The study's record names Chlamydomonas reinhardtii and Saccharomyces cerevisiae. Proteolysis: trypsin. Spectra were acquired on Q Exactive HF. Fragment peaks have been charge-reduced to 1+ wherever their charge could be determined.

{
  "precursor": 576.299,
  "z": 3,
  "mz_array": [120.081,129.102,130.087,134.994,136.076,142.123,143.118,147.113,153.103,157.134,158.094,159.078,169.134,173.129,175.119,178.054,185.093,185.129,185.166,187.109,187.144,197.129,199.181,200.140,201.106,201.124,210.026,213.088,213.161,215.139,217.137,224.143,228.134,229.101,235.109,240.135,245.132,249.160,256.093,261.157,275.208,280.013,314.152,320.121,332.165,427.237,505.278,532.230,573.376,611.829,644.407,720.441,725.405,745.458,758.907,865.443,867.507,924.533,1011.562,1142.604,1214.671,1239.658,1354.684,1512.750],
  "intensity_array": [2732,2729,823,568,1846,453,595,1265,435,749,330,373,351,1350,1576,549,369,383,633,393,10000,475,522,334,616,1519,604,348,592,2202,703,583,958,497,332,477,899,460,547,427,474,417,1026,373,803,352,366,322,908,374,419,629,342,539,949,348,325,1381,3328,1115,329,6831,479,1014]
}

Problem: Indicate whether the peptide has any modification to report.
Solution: None.

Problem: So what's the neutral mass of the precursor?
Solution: By the relation M = (m/z − 1.00728) × 3, M is 1725.875 Da.

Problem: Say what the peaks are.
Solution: y1 at 147.113; y2 at 275.208; y5 at 573.376; y6 at 720.441; y7 at 867.507; y8 at 924.533; y9 at 1011.562; y10 at 1142.604; y11 at 1239.658; y12 at 1354.684; y14 at 1512.750; b2 at 215.139; y1-H2O at 129.102; y1-NH3 at 130.087; b2-H2O at 197.129; a2 at 187.144; internal-IA-CO at 157.134; internal-AS at 159.078; internal-DP-CO at 185.093; internal-IA at 185.129; internal-PM-CO at 201.106; internal-DP at 213.088; internal-PM at 229.101; immonium F at 120.081

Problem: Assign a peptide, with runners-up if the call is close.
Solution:
1. TIASDPMSGFFGLQKK - secure

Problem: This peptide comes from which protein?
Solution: Dolichol-phosphate mannosyltransferase (DPM1, P14020, Saccharomyces cerevisiae), residues 152 to 167.

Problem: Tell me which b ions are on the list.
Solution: b2.